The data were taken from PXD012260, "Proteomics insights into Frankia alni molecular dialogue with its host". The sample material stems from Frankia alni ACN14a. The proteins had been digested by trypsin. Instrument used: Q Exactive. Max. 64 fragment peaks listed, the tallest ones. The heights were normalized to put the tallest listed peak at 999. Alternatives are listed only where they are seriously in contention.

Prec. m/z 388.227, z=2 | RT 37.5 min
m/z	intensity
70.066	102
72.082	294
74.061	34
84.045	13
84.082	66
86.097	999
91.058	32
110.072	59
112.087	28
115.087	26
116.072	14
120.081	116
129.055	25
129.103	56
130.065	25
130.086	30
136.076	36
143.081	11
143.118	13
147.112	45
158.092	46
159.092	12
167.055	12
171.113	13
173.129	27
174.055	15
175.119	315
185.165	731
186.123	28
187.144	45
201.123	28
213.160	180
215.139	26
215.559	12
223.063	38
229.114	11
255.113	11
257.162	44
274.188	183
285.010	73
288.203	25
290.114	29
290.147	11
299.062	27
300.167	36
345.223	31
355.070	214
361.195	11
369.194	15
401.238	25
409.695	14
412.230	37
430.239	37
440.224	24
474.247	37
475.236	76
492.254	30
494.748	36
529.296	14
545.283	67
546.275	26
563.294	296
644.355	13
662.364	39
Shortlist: {"LVYPGAR": "80%"}
Observed mass: 774.439 Da
Marked peaks:
70.066  immonium P
72.082  immonium V
86.097  immonium L/I
112.087  immonium R-17
136.076  immonium Y
158.092  y(1)-17
175.119  y(1)
185.165  a(2)
213.160  b(2)
546.275  y(5)-17
563.294  y(5)
662.364  y(6)